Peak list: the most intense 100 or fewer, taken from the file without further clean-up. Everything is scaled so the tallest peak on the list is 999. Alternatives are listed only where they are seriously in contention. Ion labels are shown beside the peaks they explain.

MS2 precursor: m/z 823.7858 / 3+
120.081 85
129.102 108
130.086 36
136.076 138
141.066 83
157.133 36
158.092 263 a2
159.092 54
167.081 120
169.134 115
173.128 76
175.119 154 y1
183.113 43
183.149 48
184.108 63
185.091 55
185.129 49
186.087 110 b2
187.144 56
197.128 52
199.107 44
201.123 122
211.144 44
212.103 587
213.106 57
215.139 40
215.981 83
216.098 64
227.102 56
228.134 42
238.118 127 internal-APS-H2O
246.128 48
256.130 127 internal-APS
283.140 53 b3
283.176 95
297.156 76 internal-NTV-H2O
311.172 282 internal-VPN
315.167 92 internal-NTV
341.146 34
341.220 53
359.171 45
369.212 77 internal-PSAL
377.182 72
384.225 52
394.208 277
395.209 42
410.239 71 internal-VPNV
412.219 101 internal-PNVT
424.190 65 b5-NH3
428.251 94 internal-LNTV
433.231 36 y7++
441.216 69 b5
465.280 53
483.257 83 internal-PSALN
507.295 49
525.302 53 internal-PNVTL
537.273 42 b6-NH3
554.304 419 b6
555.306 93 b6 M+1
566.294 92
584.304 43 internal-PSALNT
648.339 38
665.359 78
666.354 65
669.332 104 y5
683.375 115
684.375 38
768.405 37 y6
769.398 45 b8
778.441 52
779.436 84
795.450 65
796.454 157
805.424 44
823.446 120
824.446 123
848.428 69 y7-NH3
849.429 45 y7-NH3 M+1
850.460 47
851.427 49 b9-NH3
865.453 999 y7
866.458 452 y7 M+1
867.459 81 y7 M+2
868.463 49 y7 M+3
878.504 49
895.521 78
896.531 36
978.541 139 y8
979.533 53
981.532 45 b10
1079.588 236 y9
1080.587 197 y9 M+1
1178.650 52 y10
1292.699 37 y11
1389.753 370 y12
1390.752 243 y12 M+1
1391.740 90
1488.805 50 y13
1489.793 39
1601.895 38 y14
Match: NAPSALNTVIVPNVTLPVDLHER
How sure: very strong
Modifications: none
Molecular formula: C109H181N31O34
Monoisotopic mass: 2468.3387 Da
Precursor neutral mass: 2468.336 Da

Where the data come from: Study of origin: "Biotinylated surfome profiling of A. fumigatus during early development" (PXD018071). Organism: Aspergillus fumigatus CEA10. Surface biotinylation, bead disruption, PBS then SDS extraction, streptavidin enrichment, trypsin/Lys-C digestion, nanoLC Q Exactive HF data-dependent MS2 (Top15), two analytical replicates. Proteins were subjected to digestion with trypsin. Acquired on Q Exactive HF.